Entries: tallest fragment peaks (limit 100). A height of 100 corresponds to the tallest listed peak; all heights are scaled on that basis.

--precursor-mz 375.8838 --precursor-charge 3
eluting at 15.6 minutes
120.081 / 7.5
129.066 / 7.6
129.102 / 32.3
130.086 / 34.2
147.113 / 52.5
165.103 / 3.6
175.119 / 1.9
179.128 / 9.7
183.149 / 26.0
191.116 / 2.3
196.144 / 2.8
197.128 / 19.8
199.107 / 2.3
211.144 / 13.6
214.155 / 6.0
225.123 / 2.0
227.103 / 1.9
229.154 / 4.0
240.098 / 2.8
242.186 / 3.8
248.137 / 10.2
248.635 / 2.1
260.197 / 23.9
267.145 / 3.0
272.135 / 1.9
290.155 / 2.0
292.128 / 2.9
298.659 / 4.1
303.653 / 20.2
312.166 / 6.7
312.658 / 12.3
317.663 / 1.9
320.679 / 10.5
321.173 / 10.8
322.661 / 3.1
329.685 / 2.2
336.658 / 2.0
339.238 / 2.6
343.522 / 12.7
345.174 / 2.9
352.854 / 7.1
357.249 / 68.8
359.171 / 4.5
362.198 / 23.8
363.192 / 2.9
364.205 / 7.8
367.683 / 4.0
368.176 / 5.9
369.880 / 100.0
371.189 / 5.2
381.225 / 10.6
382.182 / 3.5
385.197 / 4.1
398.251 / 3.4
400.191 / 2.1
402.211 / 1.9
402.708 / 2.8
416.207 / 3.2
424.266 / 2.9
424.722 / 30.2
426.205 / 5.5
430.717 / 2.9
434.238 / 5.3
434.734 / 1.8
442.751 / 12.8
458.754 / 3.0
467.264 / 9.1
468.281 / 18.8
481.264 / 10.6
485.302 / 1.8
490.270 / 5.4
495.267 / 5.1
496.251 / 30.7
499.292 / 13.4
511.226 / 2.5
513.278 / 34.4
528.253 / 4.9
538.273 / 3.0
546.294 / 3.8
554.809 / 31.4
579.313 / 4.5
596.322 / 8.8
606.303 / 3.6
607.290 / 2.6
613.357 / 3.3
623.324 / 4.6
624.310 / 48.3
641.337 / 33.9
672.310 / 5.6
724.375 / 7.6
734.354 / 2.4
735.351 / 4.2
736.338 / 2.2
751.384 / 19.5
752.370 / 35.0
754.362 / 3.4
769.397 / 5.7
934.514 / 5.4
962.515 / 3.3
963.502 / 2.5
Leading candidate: QIRDQQPLK, high
PTMs: none; Precursor error: -0.6 ppm; Explained intensity: 71%; Backbone bonds with an ion: 8 of 8
Marked peaks: {"y1-H2O+": 129.102, "y1-NH3+": 130.086, "y1+": 147.113, "y3++": 179.128, "int(PL-CO)": 183.149, "b3-NH3++": 191.116, "int(PL)": 211.144, "a2+": 214.155, "b2-NH3+": 225.123, "y2-H2O+": 242.186, "b4-H2O++": 248.137, "y2+": 260.197, "int(RD)": 272.135, "b5-H2O++": 312.166, "b5-NH3++": 312.658, "b5++": 321.173, "y3-H2O+": 339.238, "y3+": 357.249, "precursor-H2O+++": 369.880, "b3-NH3+": 381.225, "b6++": 385.197, "b3+": 398.251, "int(RDQ)": 400.191, "b7-H2O++": 424.722, "y7-NH3++": 434.238, "y7++": 442.751, "int(QQPL)": 467.264, "y4-NH3+": 468.281, "b8-H2O++": 481.264, "b8++": 490.270, "b4-H2O+": 495.267, "b4-NH3+": 496.251, "y8++": 499.292, "b4+": 513.278, "int(RDQQ)": 528.253, "b5-H2O+": 623.324, "b5-NH3+": 624.310, "b5+": 641.337, "b6-H2O+": 751.384, "b6-NH3+": 752.370, "b6+": 769.397}

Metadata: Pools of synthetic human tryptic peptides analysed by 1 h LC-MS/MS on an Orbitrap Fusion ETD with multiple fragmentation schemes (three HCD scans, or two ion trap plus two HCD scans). Conditions of this sample: run type: standard. Dissociation method: HCD. The peptides are synthetic standards.